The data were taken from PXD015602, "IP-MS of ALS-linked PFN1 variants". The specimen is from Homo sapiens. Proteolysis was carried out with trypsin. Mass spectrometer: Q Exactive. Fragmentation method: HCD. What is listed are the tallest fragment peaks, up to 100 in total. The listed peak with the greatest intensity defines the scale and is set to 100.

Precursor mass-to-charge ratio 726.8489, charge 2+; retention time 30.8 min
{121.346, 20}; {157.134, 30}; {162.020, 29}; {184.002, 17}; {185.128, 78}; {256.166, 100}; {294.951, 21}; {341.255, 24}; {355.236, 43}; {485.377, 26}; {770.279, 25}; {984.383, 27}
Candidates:
- ALAVDPTEFAC[+57.0215]MK, very likely
Modifications: carbamidomethylation on C11
Calculated monoisotopic mass: 1451.6789 Da
Backbone bonds with an ion: 3 of 12
From protein: Photoreceptor-specific nuclear receptor (NR2E3, Q9Y5X4)
Location: 312-324
Organism: Homo sapiens
Order taken from the database: A1-L2, D5-K13
Peaks accounted for: 185.128 is b(2) | 256.166 is b(3) | 355.236 is b(4) | 157.134 is a(2)